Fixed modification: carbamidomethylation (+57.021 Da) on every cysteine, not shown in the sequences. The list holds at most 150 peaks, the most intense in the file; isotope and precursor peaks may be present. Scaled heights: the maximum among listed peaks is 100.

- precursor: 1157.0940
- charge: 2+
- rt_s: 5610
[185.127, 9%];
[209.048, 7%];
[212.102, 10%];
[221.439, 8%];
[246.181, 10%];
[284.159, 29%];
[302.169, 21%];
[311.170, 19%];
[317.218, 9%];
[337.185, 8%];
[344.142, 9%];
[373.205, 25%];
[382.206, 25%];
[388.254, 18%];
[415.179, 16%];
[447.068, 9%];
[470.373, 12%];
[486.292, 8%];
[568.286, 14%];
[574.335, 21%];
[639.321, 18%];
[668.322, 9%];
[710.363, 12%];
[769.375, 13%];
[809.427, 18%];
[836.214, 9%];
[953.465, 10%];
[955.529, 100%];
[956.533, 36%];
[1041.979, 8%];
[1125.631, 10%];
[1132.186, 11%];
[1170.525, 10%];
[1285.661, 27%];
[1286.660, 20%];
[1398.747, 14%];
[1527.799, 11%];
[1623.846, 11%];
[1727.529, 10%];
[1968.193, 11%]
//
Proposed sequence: TSLALDDAQICAVPNVAWAAVK
Match confidence: almost certain
Formula: C102H165N27O32S
Matched intensity: 75%
Protein: Uncharacterized protein (NITMOv2_4221, A0A0K2GI29)
Location: 40-61
Fragment ions: y2 = 246.181, y3 = 317.218, y4 = 388.254, y5 = 574.335, y9 = 955.529, y11 = 1125.631, y12 = 1285.661, y13 = 1398.747, b3 = 302.169, b4 = 373.205, b5 = 486.292, b3-H2O = 284.159, b8-H2O = 769.375, b11-H2O = 1170.525, int(LA) = 185.127, int(PN) = 212.102, int(VPN) = 311.170, int(LDD) = 344.142, int(AVPN) = 382.206, int(ALDD) = 415.179, int(PNVAW) = 568.286, int(PNVAWA) = 639.321, y9 M+1 = 956.533, y12 M+1 = 1286.660

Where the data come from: Taxon: Nitrospira moscoviensis. Sample details: run type: fraction series; strain: M-1; genome: NZ_CP011801.1; material: cells; medium: NOB mineral salts medium with nitrite; setting: membrane bioreactor, steady state; extract: soluble protein fraction, high pH reversed-phase fractionated; fraction: high pH fraction 8. Peptides were generated by digestion with trypsin. Run on Q Exactive.